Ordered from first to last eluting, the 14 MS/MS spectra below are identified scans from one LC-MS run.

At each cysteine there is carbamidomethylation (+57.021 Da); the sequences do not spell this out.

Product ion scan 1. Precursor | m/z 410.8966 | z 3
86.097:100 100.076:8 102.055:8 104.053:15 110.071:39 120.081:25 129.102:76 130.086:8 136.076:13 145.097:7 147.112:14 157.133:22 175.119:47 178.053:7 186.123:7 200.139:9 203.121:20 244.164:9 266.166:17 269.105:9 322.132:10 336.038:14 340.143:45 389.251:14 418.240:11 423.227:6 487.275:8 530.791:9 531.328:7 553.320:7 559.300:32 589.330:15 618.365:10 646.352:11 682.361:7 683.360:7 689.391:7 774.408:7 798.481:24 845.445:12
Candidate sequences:
- LGSKAQDLKDR	very strong, 99%
Fragment assignments:
175.119  y1+
418.240  y3+
531.328  y4+
266.166  y4++
646.352  y5+
774.408  y6+
845.445  y7+
423.227  y7++
487.275  y8++
530.791  y9++
559.300  y10++
86.097  imm. L/I

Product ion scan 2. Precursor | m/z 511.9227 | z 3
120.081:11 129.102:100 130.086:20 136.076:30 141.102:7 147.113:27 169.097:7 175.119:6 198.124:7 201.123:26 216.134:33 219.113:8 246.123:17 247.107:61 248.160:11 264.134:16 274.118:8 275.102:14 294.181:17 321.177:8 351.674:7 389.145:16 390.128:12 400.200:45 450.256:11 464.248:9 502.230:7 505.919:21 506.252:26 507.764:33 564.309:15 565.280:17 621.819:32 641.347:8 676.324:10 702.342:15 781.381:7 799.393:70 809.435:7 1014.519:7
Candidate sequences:
- QYDISKPHDTTTK	very strong, 99%
Fragment assignments:
147.113  y1+
248.160  y2+
450.256  y4+
565.280  y5+
702.342  y6+
351.674  y6++
799.393  y7+
400.200  y7++
464.248  y8++
1014.519  y9+
507.764  y9++
564.309  y10++
621.819  y11++
129.102  y1-H2O+
130.086  y1-NH3+
781.381  y7-H2O+
274.118  b2-H2O+
275.102  b2-NH3+
389.145  b3-H2O+
390.128  b3-NH3+
502.230  b4-H2O+
264.134  a2+
505.919  p-H2O+++
506.252  p-NH3+++
198.124  int(SK-H2O)
201.123  int(IS)
216.134  int(SK)
136.076  imm. Y

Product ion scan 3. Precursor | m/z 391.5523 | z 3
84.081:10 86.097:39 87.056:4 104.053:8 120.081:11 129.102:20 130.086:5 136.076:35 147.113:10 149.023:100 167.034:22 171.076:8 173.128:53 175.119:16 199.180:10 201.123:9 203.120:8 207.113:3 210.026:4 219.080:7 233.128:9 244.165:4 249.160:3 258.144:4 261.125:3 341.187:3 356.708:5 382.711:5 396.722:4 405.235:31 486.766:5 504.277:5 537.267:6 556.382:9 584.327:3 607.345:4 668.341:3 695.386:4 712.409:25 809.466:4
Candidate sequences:
- SLYPPRPTNK	strong, 90%
Fragment assignments:
147.113  y1+
712.409  y6+
356.708  y6++
809.466  y7+
405.235  y7++
486.766  y8++
201.123  b2+
129.102  y1-H2O+
130.086  y1-NH3+
695.386  y6-NH3+
396.722  y7-NH3++
173.128  a2+
233.128  int(YP-CO)
261.125  int(YP)
84.081  imm. K-NH3
86.097  imm. L/I
87.056  imm. N
136.076  imm. Y

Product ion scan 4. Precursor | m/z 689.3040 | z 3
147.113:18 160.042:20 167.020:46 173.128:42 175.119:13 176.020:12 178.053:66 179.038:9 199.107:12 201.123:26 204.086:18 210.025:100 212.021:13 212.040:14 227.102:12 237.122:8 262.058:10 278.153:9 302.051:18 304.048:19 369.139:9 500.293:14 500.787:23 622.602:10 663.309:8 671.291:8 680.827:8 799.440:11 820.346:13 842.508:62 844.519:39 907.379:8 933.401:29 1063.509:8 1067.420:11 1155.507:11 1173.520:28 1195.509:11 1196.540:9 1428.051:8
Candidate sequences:
- TVPEACNVKCEDANAEMK	strong, 90%
Fragment assignments:
147.113  y1+
278.153  y2+
663.309  y6+
907.379  y8+
1067.420  y9+
1195.509  y10+
820.346  y14++
933.401  y16++
622.602  y16+++
201.123  b2+
173.128  a2+

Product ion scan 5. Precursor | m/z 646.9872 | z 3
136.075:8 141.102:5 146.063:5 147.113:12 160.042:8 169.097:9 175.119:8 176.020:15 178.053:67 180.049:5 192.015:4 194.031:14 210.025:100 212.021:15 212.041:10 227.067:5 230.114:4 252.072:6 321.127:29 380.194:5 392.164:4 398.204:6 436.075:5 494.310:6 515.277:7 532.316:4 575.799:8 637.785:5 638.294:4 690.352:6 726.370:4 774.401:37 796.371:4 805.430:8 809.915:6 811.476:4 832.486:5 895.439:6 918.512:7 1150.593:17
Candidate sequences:
- (ac)-MFAPATQPQQQHEQKK	strong, 90%
Fragment assignments:
147.113  y1+
532.316  y4+
1150.593  y9+
575.799  y9++
690.352  y11++
774.401  y13++
809.915  y14++
321.127  b2+
392.164  b3+
515.277  y4-NH3+
146.063  a1+
398.204  int(PATQ)

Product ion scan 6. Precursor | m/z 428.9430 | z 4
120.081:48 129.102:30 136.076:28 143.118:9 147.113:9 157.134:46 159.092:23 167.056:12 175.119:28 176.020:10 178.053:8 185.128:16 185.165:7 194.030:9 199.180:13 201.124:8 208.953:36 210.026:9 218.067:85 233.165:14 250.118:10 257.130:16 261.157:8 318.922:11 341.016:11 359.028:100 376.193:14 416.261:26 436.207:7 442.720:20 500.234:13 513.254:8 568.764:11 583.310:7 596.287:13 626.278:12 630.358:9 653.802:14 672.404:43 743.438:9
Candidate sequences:
- NYEDGVDRNHHSNR	strong, 90%
Fragment assignments:
175.119  y1+
376.193  y3+
513.254  y4+
257.130  y4++
596.287  y10++
653.802  y11++
436.207  y11+++
250.118  a2+
136.076  imm. Y

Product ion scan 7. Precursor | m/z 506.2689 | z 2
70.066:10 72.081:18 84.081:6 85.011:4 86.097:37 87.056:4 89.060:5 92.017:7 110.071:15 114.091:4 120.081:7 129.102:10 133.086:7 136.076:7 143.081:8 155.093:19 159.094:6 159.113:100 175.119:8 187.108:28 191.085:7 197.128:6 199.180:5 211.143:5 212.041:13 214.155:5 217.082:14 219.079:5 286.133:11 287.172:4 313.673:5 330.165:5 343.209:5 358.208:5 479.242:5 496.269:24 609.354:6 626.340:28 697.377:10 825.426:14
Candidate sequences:
- GSGLAPWPAR	strong, 90%
Fragment assignments:
175.119  y1+
343.209  y3+
626.340  y5+
313.673  y5++
697.377  y6+
70.066  imm. P
86.097  imm. L/I
159.094  imm. W

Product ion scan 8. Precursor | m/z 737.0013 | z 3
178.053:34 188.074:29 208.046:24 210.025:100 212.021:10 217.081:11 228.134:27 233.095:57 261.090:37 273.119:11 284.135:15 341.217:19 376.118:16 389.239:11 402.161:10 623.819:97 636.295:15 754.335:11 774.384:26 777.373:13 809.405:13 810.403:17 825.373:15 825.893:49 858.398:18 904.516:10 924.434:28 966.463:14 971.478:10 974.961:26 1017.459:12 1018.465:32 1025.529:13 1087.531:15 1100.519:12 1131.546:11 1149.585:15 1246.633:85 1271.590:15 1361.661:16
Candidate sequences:
- MEDTNASVDPPKDGFTDLEK	strong, 90%
Fragment assignments:
389.239  y3+
809.405  y7+
924.434  y8+
1149.585  y10+
1246.633  y11+
623.819  y11++
1361.661  y12+
774.384  y14++
974.961  y18++
261.090  b2+
376.118  b3+
233.095  a2+
217.081  int(DT)
273.119  int(NAS)
402.161  int(DTNA)

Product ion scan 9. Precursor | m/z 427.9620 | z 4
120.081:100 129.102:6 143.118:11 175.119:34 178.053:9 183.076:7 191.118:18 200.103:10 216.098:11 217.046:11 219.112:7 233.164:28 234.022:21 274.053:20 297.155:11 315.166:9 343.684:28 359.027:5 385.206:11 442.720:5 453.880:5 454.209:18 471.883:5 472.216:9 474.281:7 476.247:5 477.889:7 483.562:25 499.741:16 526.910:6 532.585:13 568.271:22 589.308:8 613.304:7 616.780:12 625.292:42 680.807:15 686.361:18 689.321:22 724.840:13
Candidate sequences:
- LFAQNHNDRHSVDR	very strong, 99%
Fragment assignments:
175.119  y1+
476.247  y4+
613.304  y5+
385.206  y6++
442.720  y7++
499.741  y8++
568.271  y9++
625.292  y10++
689.321  y11++
724.840  y12++
483.562  y12+++
532.585  y13+++
616.780  y10-NH3++
680.807  y11-NH3++
233.164  a2+
191.118  int(FA-CO)
200.103  int(AQ)
219.112  int(FA)
120.081  imm. F

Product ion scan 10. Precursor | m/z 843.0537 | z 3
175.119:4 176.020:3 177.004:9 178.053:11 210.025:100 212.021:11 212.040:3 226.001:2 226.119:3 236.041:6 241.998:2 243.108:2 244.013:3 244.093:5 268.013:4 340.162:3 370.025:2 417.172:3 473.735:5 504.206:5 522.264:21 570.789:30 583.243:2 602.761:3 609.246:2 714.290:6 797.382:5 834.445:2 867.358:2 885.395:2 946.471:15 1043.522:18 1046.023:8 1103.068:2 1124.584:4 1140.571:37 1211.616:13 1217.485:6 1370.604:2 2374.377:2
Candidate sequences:
- SSNQSPNQMNEVAPPPSVEEVMR	strong, 90%
Fragment assignments:
175.119  y1+
946.471  y8+
473.735  y8++
1043.522  y9+
522.264  y9++
1140.571  y10+
570.789  y10++
1211.616  y11+
417.172  b4+
504.206  b5+
1217.485  b11+
583.243  b6-H2O+
243.108  int(NQ)
244.093  int(NE)
340.162  int(PNQ)
714.290  int(PNQMNE)

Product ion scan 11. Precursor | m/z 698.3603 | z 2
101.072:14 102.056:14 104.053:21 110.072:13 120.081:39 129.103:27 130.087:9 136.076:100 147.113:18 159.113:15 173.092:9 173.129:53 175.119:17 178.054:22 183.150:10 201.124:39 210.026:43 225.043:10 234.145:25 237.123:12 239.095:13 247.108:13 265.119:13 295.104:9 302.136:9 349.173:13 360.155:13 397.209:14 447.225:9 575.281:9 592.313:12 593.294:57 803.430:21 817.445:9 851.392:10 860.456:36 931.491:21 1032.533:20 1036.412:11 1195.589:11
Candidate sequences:
- SLYTAGPLPFDSK	very strong, 99%
Fragment assignments:
147.113  y1+
234.145  y2+
349.173  y3+
860.456  y8+
931.491  y9+
1032.533  y10+
1195.589  y11+
201.124  b2+
593.294  b6+
803.430  b8+
129.103  y1-H2O+
130.087  y1-NH3+
447.225  b4-H2O+
575.281  b6-H2O+
173.129  a2+
173.092  int(TA)
237.123  int(YT-CO)
247.108  int(YT-H2O)
265.119  int(YT)
360.155  int(PFD)
120.081  imm. F
136.076  imm. Y

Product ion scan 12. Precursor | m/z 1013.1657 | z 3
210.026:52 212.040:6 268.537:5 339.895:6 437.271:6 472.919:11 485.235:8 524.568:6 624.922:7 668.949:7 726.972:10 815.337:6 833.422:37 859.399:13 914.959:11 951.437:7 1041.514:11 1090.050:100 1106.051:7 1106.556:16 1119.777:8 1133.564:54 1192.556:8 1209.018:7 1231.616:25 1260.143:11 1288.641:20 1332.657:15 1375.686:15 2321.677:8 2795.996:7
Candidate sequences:
- GMVSSGGPVSPGPVYPGGRPGAGGLMPGMPGTR	strong, 90%
Fragment assignments:
833.422  y18++
914.959  y19++
1041.514  y22++
1090.050  y23++
1133.564  y24++
1231.616  y26++
1260.143  y27++
1288.641  y28++
1375.686  y30++
859.399  b10+

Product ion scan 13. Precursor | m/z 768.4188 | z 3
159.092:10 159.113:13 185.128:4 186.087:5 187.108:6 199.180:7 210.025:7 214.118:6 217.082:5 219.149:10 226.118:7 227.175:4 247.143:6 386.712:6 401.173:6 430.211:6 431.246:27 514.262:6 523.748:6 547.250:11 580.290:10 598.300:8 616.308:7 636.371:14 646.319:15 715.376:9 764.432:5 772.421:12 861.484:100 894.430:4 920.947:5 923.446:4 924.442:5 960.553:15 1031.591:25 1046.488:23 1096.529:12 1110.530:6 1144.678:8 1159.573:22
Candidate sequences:
- VFDGQVSQGQLIAVPQGFSVVK	strong, 90%
Fragment assignments:
636.371  y6+
764.432  y7+
861.484  y8+
431.246  y8++
960.553  y9+
1031.591  y10+
1144.678  y11+
247.143  b2+
547.250  b5+
646.319  b6+
1046.488  b10+
1159.573  b11+
219.149  a2+
159.113  int(VS-CO)
185.128  int(IA)
186.087  int(GQ)
187.108  int(VS)
199.180  int(LI-CO)
226.118  int(PQ)
227.175  int(LI)
430.211  int(PQGF)
616.308  int(PQGFSV)

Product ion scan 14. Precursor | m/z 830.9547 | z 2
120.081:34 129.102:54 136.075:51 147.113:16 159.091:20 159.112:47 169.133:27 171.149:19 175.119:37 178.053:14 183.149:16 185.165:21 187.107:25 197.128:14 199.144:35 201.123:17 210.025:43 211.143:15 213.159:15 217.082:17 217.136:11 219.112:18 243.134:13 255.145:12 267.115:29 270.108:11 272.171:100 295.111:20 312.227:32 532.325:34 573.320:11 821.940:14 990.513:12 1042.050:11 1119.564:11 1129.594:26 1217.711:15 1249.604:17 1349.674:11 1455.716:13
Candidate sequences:
- SSVLESVVGRDFLPR	strong, 90%
Fragment assignments:
175.119  y1+
272.171  y2+
532.325  y4+
573.320  y10++
1129.594  b11+
255.145  y2-NH3+
821.940  p-H2O++
120.081  imm. F

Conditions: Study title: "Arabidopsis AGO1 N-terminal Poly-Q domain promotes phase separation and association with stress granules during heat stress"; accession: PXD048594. The sample was sourced from Arabidopsis thaliana. GFP-AGO1 was immunoprecipitated from Arabidopsis seedlings after 1 h heat stress at 37°C and its interacting proteins were identified by mass spectrometry. Enrichment was measured against Col-0 and GFP-only control IPs. Sample details: material: seedlings, GFP immunoprecipitate. Peptides were produced with trypsin as the protease. Spectra were acquired on Q Exactive Plus.